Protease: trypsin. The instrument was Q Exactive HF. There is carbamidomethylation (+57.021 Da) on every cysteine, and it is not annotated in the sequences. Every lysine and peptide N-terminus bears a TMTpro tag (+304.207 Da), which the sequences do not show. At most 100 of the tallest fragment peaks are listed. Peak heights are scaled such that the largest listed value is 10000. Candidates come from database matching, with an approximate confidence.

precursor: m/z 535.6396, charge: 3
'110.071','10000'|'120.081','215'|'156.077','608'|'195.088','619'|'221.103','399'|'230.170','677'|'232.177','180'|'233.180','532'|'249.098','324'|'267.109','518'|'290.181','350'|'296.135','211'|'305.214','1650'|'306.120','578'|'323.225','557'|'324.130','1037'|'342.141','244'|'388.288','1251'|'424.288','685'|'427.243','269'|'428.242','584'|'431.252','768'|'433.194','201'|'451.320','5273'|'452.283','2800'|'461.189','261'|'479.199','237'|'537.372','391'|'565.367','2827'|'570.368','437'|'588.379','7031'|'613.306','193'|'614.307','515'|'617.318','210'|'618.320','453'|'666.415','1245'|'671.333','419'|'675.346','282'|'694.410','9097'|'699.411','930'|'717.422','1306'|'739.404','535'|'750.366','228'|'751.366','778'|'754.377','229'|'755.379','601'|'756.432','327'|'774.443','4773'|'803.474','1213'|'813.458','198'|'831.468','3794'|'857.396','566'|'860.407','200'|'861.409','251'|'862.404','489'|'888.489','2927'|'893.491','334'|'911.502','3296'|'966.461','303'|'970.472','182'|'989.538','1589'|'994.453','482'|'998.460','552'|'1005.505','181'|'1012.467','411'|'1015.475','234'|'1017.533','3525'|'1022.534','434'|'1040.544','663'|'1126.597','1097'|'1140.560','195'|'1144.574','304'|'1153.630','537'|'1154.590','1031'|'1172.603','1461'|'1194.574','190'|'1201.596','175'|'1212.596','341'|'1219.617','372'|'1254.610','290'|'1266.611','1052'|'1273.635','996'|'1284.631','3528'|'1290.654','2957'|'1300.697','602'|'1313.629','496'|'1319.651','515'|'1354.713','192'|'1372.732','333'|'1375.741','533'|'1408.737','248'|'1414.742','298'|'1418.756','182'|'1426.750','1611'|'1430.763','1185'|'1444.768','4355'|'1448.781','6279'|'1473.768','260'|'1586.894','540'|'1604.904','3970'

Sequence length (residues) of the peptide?
8 amino acid residues.

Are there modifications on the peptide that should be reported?
Negative.

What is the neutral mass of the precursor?
1603.897 Da, calculated as (m/z − 1.00728) × 3.

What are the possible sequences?
FLEHGEHK (prob. 0.99)

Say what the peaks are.
110.071 (immonium H), 120.081 (immonium F), 195.088 (HG internal), 249.098 (EH-18 internal), 267.109 (EH internal), 305.214 (cleaved tag), 306.120 (EHG-18 internal), 324.130 (EHG internal), 424.288 (a1), 451.320 (y1), 452.283 (b1), 461.189 (HGEH internal), 537.372 (a2), 565.367 (b2), 570.368 (y2-18), 588.379 (y2), 666.415 (a3), 694.410 (b3), 699.411 (y3-18), 717.422 (y3), 756.432 (y4-18), 774.443 (y4), 803.474 (a4), 813.458 (b4-18), 831.468 (b4), 888.489 (b5), 893.491 (y5-18), 911.502 (y5), 989.538 (a6), 1017.533 (b6), 1022.534 (y6-18), 1040.544 (y6), 1126.597 (a7), 1153.630 (y7), 1154.590 (b7), 1604.904 (precursor)

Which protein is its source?
MAGUK p55 subfamily member 3 (Mpp3, O88954), residues 451 to 458.

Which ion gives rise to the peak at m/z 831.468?
m/z 831.468 is labelled b4, which refers to the first 4 residues (FLEH), charge 1+.

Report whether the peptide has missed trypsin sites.
None.